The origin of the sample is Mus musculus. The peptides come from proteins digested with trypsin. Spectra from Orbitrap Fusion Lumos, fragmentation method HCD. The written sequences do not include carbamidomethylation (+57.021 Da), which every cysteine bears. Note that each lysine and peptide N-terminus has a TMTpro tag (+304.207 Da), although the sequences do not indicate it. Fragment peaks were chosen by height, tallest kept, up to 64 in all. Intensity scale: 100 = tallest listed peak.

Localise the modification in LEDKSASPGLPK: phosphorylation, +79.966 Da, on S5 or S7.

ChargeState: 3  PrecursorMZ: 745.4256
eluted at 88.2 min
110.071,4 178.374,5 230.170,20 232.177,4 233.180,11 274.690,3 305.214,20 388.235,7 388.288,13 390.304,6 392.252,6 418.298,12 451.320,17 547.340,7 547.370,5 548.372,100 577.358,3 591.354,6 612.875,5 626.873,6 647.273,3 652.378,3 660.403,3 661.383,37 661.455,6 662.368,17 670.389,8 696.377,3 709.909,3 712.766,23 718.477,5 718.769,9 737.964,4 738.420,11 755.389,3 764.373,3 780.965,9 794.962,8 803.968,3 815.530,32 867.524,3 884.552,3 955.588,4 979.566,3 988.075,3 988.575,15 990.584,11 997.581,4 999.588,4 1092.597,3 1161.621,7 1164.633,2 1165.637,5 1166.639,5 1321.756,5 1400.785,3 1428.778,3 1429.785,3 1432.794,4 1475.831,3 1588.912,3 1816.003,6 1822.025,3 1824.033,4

Result: site S7, LEDKSAS(ph)PGLPK. Fits S7, not S5: b5^2+ at 591.354 and b6^2+ at 626.873.

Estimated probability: 99%
Peak annotations: 274.690 -> y2^2+, 305.214 -> whole tag, 390.304 -> a1, 418.298 -> b1, 451.320 -> y1, 547.340 -> b2, 548.372 -> y2, 591.354 -> b5^2+, 626.873 -> b6^2+, 661.383 -> b7-H3PO4^2+, 661.455 -> y3, 662.368 -> b3, 709.909 -> b8-H3PO4^2+, 712.766 -> prec-H3PO4^3+, 718.477 -> y4, 737.964 -> y9-H3PO4^2+, 738.420 -> b9-H3PO4^2+, 794.962 -> b10-H3PO4^2+, 815.530 -> y5, 884.552 -> y6-H3PO4, 955.588 -> y7-H3PO4, 1321.756 -> b7-H3PO4, 1475.831 -> b9-H3PO4, 1588.912 -> b10-H3PO4